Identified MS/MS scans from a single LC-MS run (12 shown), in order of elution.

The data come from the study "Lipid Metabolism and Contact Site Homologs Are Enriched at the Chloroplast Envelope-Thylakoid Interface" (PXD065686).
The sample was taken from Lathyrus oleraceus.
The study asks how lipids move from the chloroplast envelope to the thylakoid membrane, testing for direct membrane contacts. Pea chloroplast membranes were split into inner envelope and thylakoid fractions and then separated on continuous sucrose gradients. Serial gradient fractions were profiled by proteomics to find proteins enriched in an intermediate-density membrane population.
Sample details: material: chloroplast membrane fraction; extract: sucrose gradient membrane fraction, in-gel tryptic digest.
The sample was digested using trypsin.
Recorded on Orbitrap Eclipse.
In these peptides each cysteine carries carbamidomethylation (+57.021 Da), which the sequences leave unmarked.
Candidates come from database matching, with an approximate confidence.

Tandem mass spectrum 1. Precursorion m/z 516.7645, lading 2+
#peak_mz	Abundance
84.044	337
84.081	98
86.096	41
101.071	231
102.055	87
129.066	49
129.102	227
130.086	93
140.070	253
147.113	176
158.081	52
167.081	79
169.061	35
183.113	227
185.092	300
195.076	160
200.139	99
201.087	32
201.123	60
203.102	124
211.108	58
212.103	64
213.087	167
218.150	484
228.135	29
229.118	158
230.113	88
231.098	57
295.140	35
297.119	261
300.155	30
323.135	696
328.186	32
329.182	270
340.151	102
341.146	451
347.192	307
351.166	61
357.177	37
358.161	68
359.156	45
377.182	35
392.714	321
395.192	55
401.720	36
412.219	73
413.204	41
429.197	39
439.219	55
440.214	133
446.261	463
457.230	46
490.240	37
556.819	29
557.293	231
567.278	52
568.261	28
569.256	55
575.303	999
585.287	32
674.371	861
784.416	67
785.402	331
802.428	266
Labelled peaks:
| m/z | ion |
|---|---|
| 147.113 | y1+ +K |
| 218.150 | y2+ +A |
| 347.192 | y3+ +E |
| 446.261 | y4+ +V |
| 575.303 | y5+ +E |
| 674.371 | y6+ +V |
| 802.428 | y7+ +Q |
| 401.720 | y7++ |
| 231.098 | b2+ +ET |
| 359.156 | b3+ +Q |
| 129.102 | y1-H2O+ |
| 130.086 | y1-NH3+ |
| 200.139 | y2-H2O+ |
| 201.123 | y2-NH3+ |
| 329.182 | y3-H2O+ |
| 557.293 | y5-H2O+ |
| 784.416 | y7-H2O+ |
| 785.402 | y7-NH3+ |
| 392.714 | y7-H2O++ |
| 213.087 | b2-H2O+ |
| 341.146 | b3-H2O+ |
| 440.214 | b4-H2O+ |
| 569.256 | b5-H2O+ |
| 102.055 | a1+ |
| 203.102 | a2+ |
| 201.087 | internal EA |
| 211.108 | internal VE-H2O |
| 212.103 | internal TQ-H2O |
| 228.135 | internal QV |
| 229.118 | internal VE |
| 230.113 | internal TQ |
| 300.155 | internal VEA |
| 328.186 | internal VEV |
| 340.151 | internal EVE-H2O |
| 357.177 | internal QVE |
| 358.161 | internal EVE |
| 429.197 | internal EVEA |
| 457.230 | internal VEVE |
| 84.044 | imm(E-H2O) |
| 84.081 | imm(K-NH3) |
| 101.071 | imm(Q) |
Plausible peptides:
- ETQVEVEAK (confidence 99%)
Molecular formula: C43H73N11O18; Calculated monoisotopic mass: 1031.5135 Da; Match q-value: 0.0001; Order not fixed by the main ion series: E1-T2

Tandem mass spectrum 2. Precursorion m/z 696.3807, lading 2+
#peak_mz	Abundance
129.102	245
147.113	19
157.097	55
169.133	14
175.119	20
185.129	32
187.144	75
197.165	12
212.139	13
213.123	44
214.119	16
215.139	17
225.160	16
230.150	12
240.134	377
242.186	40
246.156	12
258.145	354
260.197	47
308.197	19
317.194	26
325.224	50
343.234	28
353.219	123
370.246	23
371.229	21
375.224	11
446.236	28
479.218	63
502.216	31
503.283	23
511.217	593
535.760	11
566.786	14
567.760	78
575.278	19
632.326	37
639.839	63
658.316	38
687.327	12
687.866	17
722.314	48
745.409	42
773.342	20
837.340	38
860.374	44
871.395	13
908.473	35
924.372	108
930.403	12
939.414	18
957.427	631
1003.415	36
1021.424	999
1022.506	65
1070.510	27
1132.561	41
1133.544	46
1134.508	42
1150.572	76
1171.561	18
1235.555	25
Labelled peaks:
| m/z | ion |
|---|---|
| 147.113 | y1+ +K |
| 260.197 | y2+ +L |
| 375.224 | y3+ +D |
| 503.283 | y4+ +Q |
| 632.326 | y5+ +E |
| 745.409 | y6+ +L |
| 908.473 | y7+ +Y |
| 1022.506 | y8+ +N |
| 1150.572 | y9+ +Q |
| 639.839 | y10++ +K |
| 242.186 | b2+ +LK |
| 370.246 | b3+ +Q |
| 1132.561 | b9+ |
| 566.786 | b9++ |
| 129.102 | y1-H2O+ |
| 1133.544 | y9-NH3+ |
| 225.160 | b2-NH3+ |
| 353.219 | b3-NH3+ |
| 687.866 | prec-NH3++ |
Plausible peptides:
- LKQNYLEQDLK (confidence 90%)
Molecular formula: C62H102N16O20; Calculated monoisotopic mass: 1390.7456 Da; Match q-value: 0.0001; Order not fixed by the main ion series: none
Likely co-fragmented peptide: GVTLPSDM[+15.9949]EEAAR (2+, m/z 696.33): b2+ 157.097, y1+ 175.119, y2+ 246.156, b3+ 258.145, y3+ 317.194, b4+ 371.229, y4+ 446.236, y5+ 575.278, y6+ 722.314, y7+ 837.340, y8+ 924.372, y9+ 1021.424, y10+ 1134.508, y11+ 1235.555

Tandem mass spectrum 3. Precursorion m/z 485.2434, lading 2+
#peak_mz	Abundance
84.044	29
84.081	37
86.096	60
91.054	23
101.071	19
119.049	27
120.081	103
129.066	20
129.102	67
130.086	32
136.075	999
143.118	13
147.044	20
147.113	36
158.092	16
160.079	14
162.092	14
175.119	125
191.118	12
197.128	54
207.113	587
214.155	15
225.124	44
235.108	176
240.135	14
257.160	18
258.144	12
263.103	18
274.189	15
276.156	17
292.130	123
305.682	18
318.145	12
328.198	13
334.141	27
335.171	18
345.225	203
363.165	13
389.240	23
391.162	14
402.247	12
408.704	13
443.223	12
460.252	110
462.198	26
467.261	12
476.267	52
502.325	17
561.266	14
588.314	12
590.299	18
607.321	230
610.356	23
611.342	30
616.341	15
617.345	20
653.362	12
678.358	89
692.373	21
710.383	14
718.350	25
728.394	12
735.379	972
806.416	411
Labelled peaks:
| m/z | ion |
|---|---|
| 175.119 | y1+ +R |
| 274.189 | y2+ +V |
| 345.225 | y3+ +A |
| 460.252 | y4+ +D |
| 607.321 | y5+ +F |
| 678.358 | y6+ +A |
| 735.379 | y7+ +G |
| 806.416 | y8+ +A |
| 235.108 | b2+ +YA |
| 292.130 | b3+ +G |
| 363.165 | b4+ +A |
| 158.092 | y1-NH3+ |
| 257.160 | y2-NH3+ |
| 328.198 | y3-NH3+ |
| 443.223 | y4-NH3+ |
| 590.299 | y5-NH3+ |
| 718.350 | y7-NH3+ |
| 207.113 | a2+ |
| 335.171 | a4+ |
| 101.071 | internal AG-CO |
| 129.066 | internal AG |
| 263.103 | internal FD |
| 334.141 | internal AFD |
| 391.162 | internal GAFD |
| 120.081 | imm(F) |
| 136.075 | imm(Y) |
Plausible peptides:
- YAGAFDAVR (confidence 99%)
Molecular formula: C44H64N12O13; Calculated monoisotopic mass: 968.4716 Da; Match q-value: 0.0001; Order not fixed by the main ion series: none

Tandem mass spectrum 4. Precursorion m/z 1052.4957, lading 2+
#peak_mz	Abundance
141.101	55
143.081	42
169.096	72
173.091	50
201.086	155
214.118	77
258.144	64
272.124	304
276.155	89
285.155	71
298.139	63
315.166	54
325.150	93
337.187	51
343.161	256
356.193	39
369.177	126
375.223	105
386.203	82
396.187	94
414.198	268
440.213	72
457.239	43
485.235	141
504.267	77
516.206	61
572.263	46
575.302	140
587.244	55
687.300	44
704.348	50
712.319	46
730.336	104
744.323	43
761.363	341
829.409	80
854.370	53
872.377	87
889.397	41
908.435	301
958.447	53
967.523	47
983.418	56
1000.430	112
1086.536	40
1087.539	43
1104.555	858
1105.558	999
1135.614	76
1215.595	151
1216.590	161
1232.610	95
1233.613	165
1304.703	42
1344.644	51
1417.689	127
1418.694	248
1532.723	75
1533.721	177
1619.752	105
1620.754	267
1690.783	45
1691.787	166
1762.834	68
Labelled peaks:
| m/z | ion |
|---|---|
| 276.155 | y2+ +EK |
| 375.223 | y3+ +V |
| 504.267 | y4+ +E |
| 575.302 | y5+ +A |
| 704.348 | y6+ +E |
| 761.363 | y7+ +G |
| 908.435 | y8+ +F |
| 1104.555 | y10+ +PV |
| 1232.610 | y11+ +Q |
| 1417.689 | y13+ +GQ |
| 1532.723 | y14+ +D |
| 1619.752 | y15+ +S |
| 1690.783 | y16+ +A |
| 201.086 | b2+ +AE |
| 272.124 | b3+ +A |
| 343.161 | b4+ +A |
| 414.198 | b5+ +A |
| 485.235 | b6+ +A |
| 572.263 | b7+ +S |
| 687.300 | b8+ +D |
| 872.377 | b10+ +GQ |
| 1000.430 | b11+ +Q |
| 258.144 | y2-H2O+ |
| 1086.536 | y10-H2O+ |
| 1087.539 | y10-NH3+ |
| 1215.595 | y11-NH3+ |
| 325.150 | b4-H2O+ |
| 396.187 | b5-H2O+ |
| 854.370 | b10-H2O+ |
| 173.091 | a2+ |
| 315.166 | a4+ |
| 386.203 | a5+ |
| 457.239 | a6+ |
| 143.081 | internal AA |
| 214.118 | internal AAA |
| 285.155 | internal AAAA |
| 1105.558 | y10+ isotope |
| 1216.590 | y11-NH3+ isotope |
Plausible peptides:
- AEAAAASDGQQPVFGEAEVEK (confidence 99%)
Molecular formula: C89H138N24O35; Calculated monoisotopic mass: 2102.9756 Da; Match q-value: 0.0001; Order not fixed by the main ion series: A1-E2, G9-Q10, P12-V13, E20-K21

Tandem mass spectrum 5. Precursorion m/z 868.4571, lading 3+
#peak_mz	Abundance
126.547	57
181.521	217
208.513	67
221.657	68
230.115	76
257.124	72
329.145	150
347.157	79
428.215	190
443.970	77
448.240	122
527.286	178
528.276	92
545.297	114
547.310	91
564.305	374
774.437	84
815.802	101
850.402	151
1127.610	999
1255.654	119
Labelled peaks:
| m/z | ion |
|---|---|
| 448.240 | y4+ |
| 547.310 | y5+ +V |
| 774.437 | y7+ +QV |
| 1127.610 | y10+ +PQQ |
| 564.305 | y10++ |
| 1255.654 | y11+ +Q |
| 347.157 | b4+ |
| 545.297 | b6+ +VV |
| 329.145 | b4-H2O+ |
| 428.215 | b5-H2O+ |
| 527.286 | b6-H2O+ |
| 230.115 | internal TQ |
| 257.124 | internal QQ |
Plausible peptides:
- STGTVVVTTATTTQQPQQQVVETAK (confidence 90%)
Molecular formula: C109H187N31O42; Calculated monoisotopic mass: 2602.3450 Da; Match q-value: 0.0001; Order not fixed by the main ion series: S1-T4, V7-Q14, P16-Q18, Q19-V20, E22-K25

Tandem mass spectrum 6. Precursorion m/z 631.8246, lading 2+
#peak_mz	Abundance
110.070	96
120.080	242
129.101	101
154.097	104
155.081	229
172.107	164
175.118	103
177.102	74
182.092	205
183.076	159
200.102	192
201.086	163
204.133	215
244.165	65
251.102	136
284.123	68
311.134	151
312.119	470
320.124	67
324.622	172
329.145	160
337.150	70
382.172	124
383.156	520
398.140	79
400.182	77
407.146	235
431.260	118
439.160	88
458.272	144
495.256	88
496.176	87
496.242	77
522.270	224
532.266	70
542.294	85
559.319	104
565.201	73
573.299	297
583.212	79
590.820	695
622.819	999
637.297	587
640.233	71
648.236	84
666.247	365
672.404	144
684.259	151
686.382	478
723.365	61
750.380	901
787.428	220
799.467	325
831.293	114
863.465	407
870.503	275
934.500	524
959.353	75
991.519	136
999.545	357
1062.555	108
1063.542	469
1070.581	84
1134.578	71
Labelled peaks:
| m/z | ion |
|---|---|
| 175.118 | y1+ +R |
| 522.270 | y4+ +M[+15.9949]SL |
| 637.297 | y5+ +D |
| 750.380 | y6+ +L |
| 863.465 | y7+ +L |
| 934.500 | y8+ +A |
| 1063.542 | y9+ +E |
| 1134.578 | y10+ +A |
| 200.102 | b2+ +QA |
| 329.145 | b3+ +E |
| 400.182 | b4+ +A |
| 458.272 | y4-CH4SO+ |
| 573.299 | y5-CH4SO+ |
| 686.382 | y6-CH4SO+ |
| 799.467 | y7-CH4SO+ |
| 870.503 | y8-CH4SO+ |
| 999.545 | y9-CH4SO+ |
| 1070.581 | y10-CH4SO+ |
| 182.092 | b2-H2O+ |
| 183.076 | b2-NH3+ |
| 311.134 | b3-H2O+ |
| 312.119 | b3-NH3+ |
| 382.172 | b4-H2O+ |
| 383.156 | b4-NH3+ |
| 495.256 | b5-H2O+ |
| 496.242 | b5-NH3+ |
| 723.365 | b7-H2O+ |
| 172.107 | a2+ |
| 622.819 | prec-H2O++ |
| 201.086 | internal AE |
Plausible peptides:
- QAEALLDM[+15.9949]SLR (confidence 99%)
Molecular formula: C52H91N15O19S; Calculated monoisotopic mass: 1261.6336 Da; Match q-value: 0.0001; Order not fixed by the main ion series: M8-L10

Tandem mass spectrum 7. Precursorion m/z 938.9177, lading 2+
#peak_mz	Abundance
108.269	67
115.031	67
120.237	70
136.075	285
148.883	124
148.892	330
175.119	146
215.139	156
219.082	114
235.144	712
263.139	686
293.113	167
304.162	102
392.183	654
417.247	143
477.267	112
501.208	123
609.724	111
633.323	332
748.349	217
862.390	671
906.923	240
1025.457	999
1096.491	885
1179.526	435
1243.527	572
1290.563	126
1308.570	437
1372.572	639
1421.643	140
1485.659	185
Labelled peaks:
| m/z | ion |
|---|---|
| 175.119 | y1+ +R |
| 304.162 | y2+ +E |
| 417.247 | y3+ +L |
| 633.323 | y5+ +SE |
| 748.349 | y6+ +D |
| 862.390 | y7+ +N |
| 1025.457 | y8+ +Y |
| 1096.491 | y9+ +A |
| 1243.527 | y10+ +M[+15.9949] |
| 1372.572 | y11+ +E |
| 1485.659 | y12+ +I |
| 263.139 | b2+ +VY |
| 392.183 | b3+ +E |
| 1179.526 | y10-CH4SO+ |
| 1308.570 | y11-CH4SO+ |
| 235.144 | a2+ |
| 906.923 | prec-CH4SO++ |
| 219.082 | internal M[+15.9949]A |
| 293.113 | internal YE |
| 136.075 | imm(Y) |
Plausible peptides:
- VYEIEM[+15.9949]AYNDSELER (confidence 99%)
Molecular formula: C80H121N19O31S; Calculated monoisotopic mass: 1875.8197 Da; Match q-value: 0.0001; Order not fixed by the main ion series: V1-Y2, S11-E12

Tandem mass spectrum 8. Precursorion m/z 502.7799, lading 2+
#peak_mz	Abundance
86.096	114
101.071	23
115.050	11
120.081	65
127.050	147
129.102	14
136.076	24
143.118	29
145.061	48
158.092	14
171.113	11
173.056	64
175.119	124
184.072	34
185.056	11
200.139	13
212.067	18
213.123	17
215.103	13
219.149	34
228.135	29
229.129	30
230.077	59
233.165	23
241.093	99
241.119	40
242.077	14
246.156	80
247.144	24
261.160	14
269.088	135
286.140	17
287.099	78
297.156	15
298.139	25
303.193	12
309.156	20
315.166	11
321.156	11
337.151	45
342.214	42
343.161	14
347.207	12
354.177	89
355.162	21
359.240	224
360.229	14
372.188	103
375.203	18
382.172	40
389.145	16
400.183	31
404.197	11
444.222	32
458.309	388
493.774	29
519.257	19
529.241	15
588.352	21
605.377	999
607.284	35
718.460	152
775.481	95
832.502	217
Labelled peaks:
| m/z | ion |
|---|---|
| 175.119 | y1+ +R |
| 246.156 | y2+ +A |
| 359.240 | y3+ +L |
| 458.309 | y4+ +V |
| 605.377 | y5+ +F |
| 303.193 | y5++ |
| 718.460 | y6+ +L |
| 775.481 | y7+ +G |
| 832.502 | y8+ +G |
| 173.056 | b2+ +GD |
| 230.077 | b3+ +G |
| 287.099 | b4+ +G |
| 400.183 | b5+ +L |
| 158.092 | y1-NH3+ |
| 229.129 | y2-NH3+ |
| 342.214 | y3-NH3+ |
| 588.352 | y5-NH3+ |
| 212.067 | b3-H2O+ |
| 269.088 | b4-H2O+ |
| 382.172 | b5-H2O+ |
| 529.241 | b6-H2O+ |
| 145.061 | a2+ |
| 372.188 | a5+ |
| 493.774 | prec-H2O++ |
| 115.050 | internal GG |
| 143.118 | internal GL-CO |
| 171.113 | internal GL |
| 219.149 | internal FV-CO |
| 228.135 | internal GGL |
| 233.165 | internal LF-CO |
| 247.144 | internal FV |
| 261.160 | internal LF |
| 343.161 | internal DGGL |
| 360.229 | internal LFV |
| 375.203 | internal GGLF |
| 86.096 | imm(L/I) |
| 120.081 | imm(F) |
Plausible peptides:
- GDGGLFVLAR (confidence 99%)
Molecular formula: C45H73N13O13; Calculated monoisotopic mass: 1003.5451 Da; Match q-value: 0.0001; Order not fixed by the main ion series: G1-D2

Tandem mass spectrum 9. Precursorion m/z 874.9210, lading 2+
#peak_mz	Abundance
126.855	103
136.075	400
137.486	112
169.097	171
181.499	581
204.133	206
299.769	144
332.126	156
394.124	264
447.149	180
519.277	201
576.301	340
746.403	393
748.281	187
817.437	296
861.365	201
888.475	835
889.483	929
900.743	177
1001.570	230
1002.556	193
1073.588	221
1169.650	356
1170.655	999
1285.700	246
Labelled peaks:
| m/z | ion |
|---|---|
| 204.133 | y2+ +GK |
| 519.277 | y5+ +SID |
| 576.301 | y6+ +G |
| 746.403 | y8+ +GL |
| 817.437 | y9+ +A |
| 888.475 | y10+ +A |
| 1001.570 | y11+ +I |
| 1169.650 | y13+ +PA |
| 748.281 | b7+ |
| 861.365 | b8+ +I |
| 332.126 | b3-H2O+ |
| 447.149 | b4-H2O+ |
| 169.097 | internal PA |
| 394.124 | internal YDD |
| 136.075 | imm(Y) |
| 889.483 | y10+ isotope |
Plausible peptides:
- EGYDDPAIAAGLGSIDGK (confidence 90%)
Molecular formula: C75H117N19O29; Calculated monoisotopic mass: 1747.8265 Da; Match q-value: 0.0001; Order not fixed by the main ion series: E1-D5, P6-A7, G11-L12, S14-D16, G17-K18

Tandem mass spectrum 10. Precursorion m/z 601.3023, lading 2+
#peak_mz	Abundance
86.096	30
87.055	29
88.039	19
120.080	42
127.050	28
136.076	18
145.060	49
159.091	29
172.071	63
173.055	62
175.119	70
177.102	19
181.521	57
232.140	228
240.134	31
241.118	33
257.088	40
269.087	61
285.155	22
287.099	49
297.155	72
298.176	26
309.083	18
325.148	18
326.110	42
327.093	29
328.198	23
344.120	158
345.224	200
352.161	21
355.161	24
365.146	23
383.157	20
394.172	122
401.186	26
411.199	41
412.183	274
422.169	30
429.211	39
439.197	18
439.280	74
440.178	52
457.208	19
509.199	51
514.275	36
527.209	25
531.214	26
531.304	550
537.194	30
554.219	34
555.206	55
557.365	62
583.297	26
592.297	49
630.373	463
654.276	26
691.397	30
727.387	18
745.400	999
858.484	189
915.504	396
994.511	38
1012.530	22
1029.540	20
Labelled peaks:
| m/z | ion |
|---|---|
| 175.119 | y1+ +R |
| 232.140 | y2+ +G |
| 345.224 | y3+ +L |
| 531.304 | y4+ +W |
| 630.373 | y5+ +V |
| 745.400 | y6+ +D |
| 858.484 | y7+ +L |
| 915.504 | y8+ +G |
| 1029.540 | y9+ +N |
| 173.055 | b2+ +DG |
| 287.099 | b3+ +N |
| 344.120 | b4+ +G |
| 457.208 | b5+ +L |
| 328.198 | y3-NH3+ |
| 514.275 | y4-NH3+ |
| 727.387 | y6-H2O+ |
| 1012.530 | y9-NH3+ |
| 269.087 | b3-H2O+ |
| 326.110 | b4-H2O+ |
| 327.093 | b4-NH3+ |
| 439.197 | b5-H2O+ |
| 440.178 | b5-NH3+ |
| 554.219 | b6-H2O+ |
| 555.206 | b6-NH3+ |
| 654.276 | b7-NH3+ |
| 88.039 | a1+ |
| 145.060 | a2+ |
| 429.211 | a5+ |
| 592.297 | prec-H2O++ |
| 172.071 | internal GN |
| 285.155 | internal NGL |
| 86.096 | imm(L/I) |
| 87.055 | imm(N) |
| 159.091 | imm(W) |
Plausible peptides:
- DGNGLDVWLGR (confidence 99%)
Molecular formula: C52H80N16O17; Calculated monoisotopic mass: 1200.5887 Da; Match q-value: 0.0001; Order not fixed by the main ion series: D1-G2

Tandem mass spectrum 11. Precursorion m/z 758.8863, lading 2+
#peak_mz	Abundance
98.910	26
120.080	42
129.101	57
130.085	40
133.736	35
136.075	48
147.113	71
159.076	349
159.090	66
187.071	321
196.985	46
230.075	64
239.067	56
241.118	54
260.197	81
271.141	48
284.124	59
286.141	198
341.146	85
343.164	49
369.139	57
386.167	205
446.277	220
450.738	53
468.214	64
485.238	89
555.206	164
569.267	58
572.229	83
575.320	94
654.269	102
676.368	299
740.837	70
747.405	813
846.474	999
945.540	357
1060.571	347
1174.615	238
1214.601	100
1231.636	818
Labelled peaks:
| m/z | ion |
|---|---|
| 147.113 | y1+ +K |
| 260.197 | y2+ +L |
| 446.277 | y3+ +W |
| 575.320 | y4+ +E |
| 676.368 | y5+ +T |
| 747.405 | y6+ +A |
| 846.474 | y7+ +V |
| 945.540 | y8+ +V |
| 1060.571 | y9+ +D |
| 1174.615 | y10+ +N |
| 1231.636 | y11+ +G |
| 187.071 | b2+ +DA |
| 286.141 | b3+ +V |
| 343.164 | b4+ +G |
| 572.229 | b6+ +ND |
| 129.101 | y1-H2O+ |
| 130.085 | y1-NH3+ |
| 1214.601 | y11-NH3+ |
| 555.206 | b6-NH3+ |
| 654.269 | b7-NH3+ |
| 159.076 | a2+ |
| 230.075 | internal ND |
| 271.141 | internal VGN |
| 386.167 | internal VGND |
| 159.090 | imm(W) |
Plausible peptides:
- DAVGNDVVATEWLK (confidence 99%)
Molecular formula: C67H105N17O23; Calculated monoisotopic mass: 1515.7569 Da; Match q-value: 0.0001; Order not fixed by the main ion series: D1-A2

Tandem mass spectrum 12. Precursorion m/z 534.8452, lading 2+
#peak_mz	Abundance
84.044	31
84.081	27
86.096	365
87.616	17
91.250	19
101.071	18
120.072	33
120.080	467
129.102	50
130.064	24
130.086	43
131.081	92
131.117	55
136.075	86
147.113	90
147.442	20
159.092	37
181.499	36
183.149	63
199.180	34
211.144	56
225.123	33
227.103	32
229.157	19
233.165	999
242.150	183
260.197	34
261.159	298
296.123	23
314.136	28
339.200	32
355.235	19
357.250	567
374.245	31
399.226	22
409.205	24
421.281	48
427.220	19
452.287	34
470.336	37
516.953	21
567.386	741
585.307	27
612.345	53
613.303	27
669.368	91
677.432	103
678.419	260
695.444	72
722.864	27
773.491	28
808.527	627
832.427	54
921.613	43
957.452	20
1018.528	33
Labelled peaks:
| m/z | ion |
|---|---|
| 147.113 | y1+ +K |
| 260.197 | y2+ +L |
| 357.250 | y3+ +P |
| 470.336 | y4+ +L |
| 567.386 | y5+ +P |
| 695.444 | y6+ +Q |
| 808.527 | y7+ +I |
| 921.613 | y8+ +I |
| 261.159 | b2+ +FI |
| 374.245 | b3+ +I |
| 129.102 | y1-H2O+ |
| 130.086 | y1-NH3+ |
| 678.419 | y6-NH3+ |
| 233.165 | a2+ |
| 183.149 | internal PL-CO |
| 211.144 | internal PL |
| 242.150 | internal IQ |
| 339.200 | internal IQP |
| 355.235 | internal IIQ |
| 421.281 | internal PLPL |
| 452.287 | internal IIQP |
| 84.044 | imm(Q-NH3) |
| 84.081 | imm(K-NH3) |
| 86.096 | imm(L/I) |
| 101.071 | imm(Q) |
| 120.080 | imm(F) |
Plausible peptides:
- FIIQPLPLK (confidence 99%)
Molecular formula: C54H89N11O11; Calculated monoisotopic mass: 1067.6743 Da; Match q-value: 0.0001; Order not fixed by the main ion series: none